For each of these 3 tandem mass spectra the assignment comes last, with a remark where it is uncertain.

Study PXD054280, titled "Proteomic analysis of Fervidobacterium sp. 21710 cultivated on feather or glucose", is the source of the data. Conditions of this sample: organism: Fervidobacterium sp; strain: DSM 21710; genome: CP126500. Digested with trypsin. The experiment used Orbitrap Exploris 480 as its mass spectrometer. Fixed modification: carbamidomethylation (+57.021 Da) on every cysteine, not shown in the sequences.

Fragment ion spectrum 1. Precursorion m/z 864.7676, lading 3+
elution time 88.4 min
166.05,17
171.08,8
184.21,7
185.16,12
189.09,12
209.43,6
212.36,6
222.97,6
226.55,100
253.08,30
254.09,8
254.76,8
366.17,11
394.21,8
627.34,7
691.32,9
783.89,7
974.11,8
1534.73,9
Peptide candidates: {"VLYDAEISQIHQSVTDTNVILSM[Oxidation]": "60%"}
Peak identities:
253.08  y2
166.05  y1
185.16  a2
189.09  y2-CH4SO
366.17  y3
691.32  b6
783.89  b14-NH3²⁺

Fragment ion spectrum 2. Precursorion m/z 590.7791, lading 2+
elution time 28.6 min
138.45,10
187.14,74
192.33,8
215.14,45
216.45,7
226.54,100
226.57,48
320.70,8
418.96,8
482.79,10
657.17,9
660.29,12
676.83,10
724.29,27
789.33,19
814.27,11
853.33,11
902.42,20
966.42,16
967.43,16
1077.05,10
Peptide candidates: {"TLLEGEESRM[Oxidation]": "75%"}
Peak identities:
187.14  a2
215.14  b2
724.29  y6
902.42  y8-CH4SO
967.43  y8 13C
966.42  y8
660.29  y6-CH4SO
853.33  y7

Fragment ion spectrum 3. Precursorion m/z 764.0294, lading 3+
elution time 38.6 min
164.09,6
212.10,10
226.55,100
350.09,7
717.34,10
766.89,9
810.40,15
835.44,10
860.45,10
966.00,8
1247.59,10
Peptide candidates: {"ECAPNVSVSVSTSHTTISGGGSR": "60%"}
Peak identities:
810.40  y17²⁺
1247.59  y13
835.44  y9
717.34  y15²⁺
766.89  y16²⁺